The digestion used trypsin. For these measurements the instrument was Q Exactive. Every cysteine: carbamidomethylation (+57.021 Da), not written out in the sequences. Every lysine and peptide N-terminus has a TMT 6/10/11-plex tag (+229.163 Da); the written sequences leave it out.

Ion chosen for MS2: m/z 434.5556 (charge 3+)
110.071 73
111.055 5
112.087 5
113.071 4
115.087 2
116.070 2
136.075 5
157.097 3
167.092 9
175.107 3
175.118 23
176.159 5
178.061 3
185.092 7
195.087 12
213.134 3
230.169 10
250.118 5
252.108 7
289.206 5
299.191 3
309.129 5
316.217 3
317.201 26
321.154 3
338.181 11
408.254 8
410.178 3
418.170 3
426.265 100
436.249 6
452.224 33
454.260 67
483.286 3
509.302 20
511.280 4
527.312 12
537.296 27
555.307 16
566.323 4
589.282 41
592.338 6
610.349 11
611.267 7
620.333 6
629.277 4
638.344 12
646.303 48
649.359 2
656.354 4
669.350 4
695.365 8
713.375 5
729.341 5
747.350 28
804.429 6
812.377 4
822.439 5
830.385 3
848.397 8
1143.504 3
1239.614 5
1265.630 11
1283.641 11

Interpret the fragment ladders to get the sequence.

The neutral mass is 1300.645 Da for the 3+ precursor at m/z 434.5556.

y ions, from the C-terminus, starting at water plus a proton (19.018):
y1 175.118: +156.100 = R
y2 338.181: +163.063 = Y
y3 452.224: +114.043 = N
y4 589.282: +137.058 = H
y5 646.303: +57.021 = G
y6 747.350: +101.047 = T
y7 848.397: +101.047 = T
Last y -> MH+ (whole peptide): 453.26 = possibly H + S, after taking off the terminal +229.16

Beginning at a proton (1.007), read the b ions from the N-terminus:
b1 317.201: +316.194 = S with the terminal +229.16
b2 454.260: +137.059 = H
b3 555.307: +101.047 = T
b4 656.354: +101.047 = T
b5 713.375: +57.021 = G

For the matched peptide, SHTTGHNYR, the calculated mass is 1300.648 Da.

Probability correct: 99%
Fragment matches: 175.118: y1; 338.181: y2; 452.224: y3; 589.282: y4; 646.303: y5; 747.350: y6; 848.397: y7; 317.201: b1; 454.260: b2; 555.307: b3; 656.354: b4; 713.375: b5; 321.154: y2-17; 629.277: y5-17; 729.341: y6-18; 830.385: y7-18; 436.249: b2-18; 537.296: b3-18; 638.344: b4-18; 695.365: b5-18; 289.206: a1; 426.265: a2; 527.312: a3; 167.092: int. GH-28; 195.087: int. GH; 252.108: int. HN; 309.129: int. GHN; 410.178: int. TGHN; 110.071: H immonium; 112.087: R-17 immonium; 136.075: Y immonium; 230.169: tag ion